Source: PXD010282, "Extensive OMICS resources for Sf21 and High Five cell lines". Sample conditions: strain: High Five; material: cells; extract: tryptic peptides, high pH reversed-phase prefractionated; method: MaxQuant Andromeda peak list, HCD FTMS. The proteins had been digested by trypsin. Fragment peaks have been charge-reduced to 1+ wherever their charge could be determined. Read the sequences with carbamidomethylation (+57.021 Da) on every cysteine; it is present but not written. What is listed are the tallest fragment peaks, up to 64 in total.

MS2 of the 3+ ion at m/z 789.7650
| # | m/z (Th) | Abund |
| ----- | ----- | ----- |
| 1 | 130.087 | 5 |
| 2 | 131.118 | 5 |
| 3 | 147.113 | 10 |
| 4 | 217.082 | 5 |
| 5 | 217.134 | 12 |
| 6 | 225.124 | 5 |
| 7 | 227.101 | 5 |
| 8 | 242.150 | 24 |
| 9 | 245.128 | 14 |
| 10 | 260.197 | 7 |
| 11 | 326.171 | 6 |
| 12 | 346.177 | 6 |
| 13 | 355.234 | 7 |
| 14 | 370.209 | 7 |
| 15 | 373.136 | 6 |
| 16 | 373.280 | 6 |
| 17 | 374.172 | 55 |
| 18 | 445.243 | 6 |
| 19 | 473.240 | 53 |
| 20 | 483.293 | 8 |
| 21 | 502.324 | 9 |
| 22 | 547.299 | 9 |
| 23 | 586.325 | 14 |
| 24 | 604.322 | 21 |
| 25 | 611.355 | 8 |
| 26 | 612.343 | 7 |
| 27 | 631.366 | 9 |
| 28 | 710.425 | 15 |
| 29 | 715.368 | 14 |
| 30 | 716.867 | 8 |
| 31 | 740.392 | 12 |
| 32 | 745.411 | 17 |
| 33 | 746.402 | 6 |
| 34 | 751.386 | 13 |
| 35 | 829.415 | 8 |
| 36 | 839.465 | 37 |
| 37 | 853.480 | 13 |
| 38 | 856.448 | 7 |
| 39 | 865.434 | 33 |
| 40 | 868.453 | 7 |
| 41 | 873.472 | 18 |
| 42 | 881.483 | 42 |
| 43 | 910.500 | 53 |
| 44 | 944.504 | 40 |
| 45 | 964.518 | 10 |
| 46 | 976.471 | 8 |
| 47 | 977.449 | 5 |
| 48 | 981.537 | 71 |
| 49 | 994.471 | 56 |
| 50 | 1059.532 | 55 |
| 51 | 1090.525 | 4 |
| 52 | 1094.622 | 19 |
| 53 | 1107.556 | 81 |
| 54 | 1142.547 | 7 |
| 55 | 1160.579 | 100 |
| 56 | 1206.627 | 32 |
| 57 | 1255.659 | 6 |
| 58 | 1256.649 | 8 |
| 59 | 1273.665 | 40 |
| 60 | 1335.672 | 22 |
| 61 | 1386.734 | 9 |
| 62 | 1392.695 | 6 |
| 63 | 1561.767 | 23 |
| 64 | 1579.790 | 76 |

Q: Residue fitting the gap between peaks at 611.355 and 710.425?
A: gap=99.070; residue=valine (V); residue mass=99.068

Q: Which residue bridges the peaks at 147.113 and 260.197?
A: The spacing of 113.084 matches leucine or isoleucine (L/I), whose residue mass is 113.084.

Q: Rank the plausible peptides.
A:
- LQLQQVEAALLTDAQNEELLK (prob. 0.99)

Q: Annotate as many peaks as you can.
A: 130.09 is y1-NH3; 147.11 is y1; 217.08 is TD internal; 225.12 is b2-NH3; 242.15 is b2; 260.20 is y2; 355.23 is b3; 370.21 is QLQ internal; 373.14 is NEE internal; 373.28 is y3; 483.29 is b4; 502.32 is y4; 611.36 is b5; 631.37 is y5; 710.43 is b6; 745.41 is y6; 839.47 is b7; 856.45 is y7-NH3; 873.47 is y7; 910.50 is b8; 944.50 is y8; 964.52 is b9-NH3; 981.54 is b9; 1059.53 is y9; 1094.62 is b10; 1160.58 is y10; 1255.66 is y11-H2O; 1256.65 is y11-NH3; 1273.67 is y11

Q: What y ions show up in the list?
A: y1, y2, y3, y4, y5, y6, y7, y8, y9, y10 and y11.

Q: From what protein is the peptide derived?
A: Survival of motor neuron-related-splicing factor 30 (LOC113496415, A0A7E5VTD4, Trichoplusia ni), residues 10 to 30.

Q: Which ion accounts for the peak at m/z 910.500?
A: At m/z 910.500: b8, corresponding to the first 8 residues (LQLQQVEA), charge 1+.

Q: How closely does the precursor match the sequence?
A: The theoretical m/z is 789.7637, which gives an error of +1.6 ppm.